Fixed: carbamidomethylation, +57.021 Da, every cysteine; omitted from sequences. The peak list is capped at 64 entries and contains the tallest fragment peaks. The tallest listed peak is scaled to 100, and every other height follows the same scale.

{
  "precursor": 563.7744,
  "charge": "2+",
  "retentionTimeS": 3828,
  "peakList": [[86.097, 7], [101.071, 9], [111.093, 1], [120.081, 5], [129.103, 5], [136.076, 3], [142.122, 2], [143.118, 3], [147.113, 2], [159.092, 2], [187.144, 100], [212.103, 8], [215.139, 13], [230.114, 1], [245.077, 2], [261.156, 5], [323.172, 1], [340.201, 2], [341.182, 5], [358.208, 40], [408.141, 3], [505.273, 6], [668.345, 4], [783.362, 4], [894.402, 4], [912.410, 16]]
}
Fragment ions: 147.113: y1 | 261.156: y2 | 358.208: y3 | 505.273: y4 | 668.345: y5 | 783.362: y6 | 912.410: y7 | 215.139: b2 | 129.103: y1-H2O | 340.201: y3-H2O | 341.182: y3-NH3 | 894.402: y7-H2O | 187.144: a2 | 212.103: int PN | 245.077: int ED | 408.141: int EDY | 86.097: immonium L/I | 120.081: immonium F | 136.076: immonium Y
Peptide call: TIEDYFPNK (prob. 0.99)
Monoisotopic mass: 1125.5342 Da
Explained intensity: 92%
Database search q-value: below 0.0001
Measured neutral mass: 1125.534 Da
Residues whose order the peaks leave open: T1-I2

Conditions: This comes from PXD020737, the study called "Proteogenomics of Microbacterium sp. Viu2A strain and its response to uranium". Species of origin: Microbacterium sp. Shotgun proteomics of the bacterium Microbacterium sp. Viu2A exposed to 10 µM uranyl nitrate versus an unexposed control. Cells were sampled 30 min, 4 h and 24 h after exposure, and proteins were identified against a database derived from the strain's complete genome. Sample conditions: strain: Viu2A. The digestion used trypsin. Measurements were performed with Q Exactive HF as the instrument.